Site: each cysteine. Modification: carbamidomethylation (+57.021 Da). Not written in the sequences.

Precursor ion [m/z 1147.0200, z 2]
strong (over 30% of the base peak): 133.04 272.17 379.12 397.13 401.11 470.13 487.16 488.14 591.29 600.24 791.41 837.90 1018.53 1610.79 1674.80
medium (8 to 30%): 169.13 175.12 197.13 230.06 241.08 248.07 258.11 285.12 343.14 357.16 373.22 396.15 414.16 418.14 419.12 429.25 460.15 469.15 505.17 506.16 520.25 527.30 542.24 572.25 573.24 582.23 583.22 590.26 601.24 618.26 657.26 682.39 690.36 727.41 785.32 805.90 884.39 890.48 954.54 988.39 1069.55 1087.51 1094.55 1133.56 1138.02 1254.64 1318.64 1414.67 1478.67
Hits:
- QECSIPVCGQDQVTVAM(ox)TPR with an M+1 precursor - 90%
Backbone bonds with an ion: 16 of 19; Precursor neutral mass: 2292.025 Da (M+1 peak); Order not shown by the fragments: Q1-E2, P6-V7, G9-Q10
Fragment ions: y1 = 175.12; y2 = 272.17; y3 = 373.22; y4 = 520.25; y5 = 591.29; y6 = 690.36; y7 = 791.41; y8 = 890.48; y9 = 1018.53; y10 = 1133.56; y12 = 1318.64; y13 = 1478.67; y15 = 1674.80; y15++ = 837.90; b2 = 258.11; b3 = 418.14; b4 = 505.17; b5 = 618.26; y5-CH4SO = 527.30; y7-CH4SO = 727.41; y9-CH4SO = 954.54; y12-CH4SO = 1254.64; y13-CH4SO = 1414.67; y15-CH4SO = 1610.79; y15-CH4SO++ = 805.90; b2-NH3 = 241.08; b3-NH3 = 401.11; b4-H2O = 487.16; b4-NH3 = 488.14; b5-H2O = 600.24; a5 = 590.26; parent-NH3++ = 1138.02; int(PV-CO) = 169.13; int(PV) = 197.13; int(CS-H2O) = 230.06; int(CS) = 248.07; int(PVC) = 357.16; int(PVCGQ) = 542.24; int(PVCGQD) = 657.26; imm(C(cam)) = 133.04

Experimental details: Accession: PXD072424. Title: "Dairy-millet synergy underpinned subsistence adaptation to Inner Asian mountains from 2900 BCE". Sample source (organism): Homo sapiens. Sample conditions: material: dental calculus; extract: EDTA demineralization, FASP tryptic digest. The peptides result from digestion with trypsin. These spectra were measured on Q Exactive HF.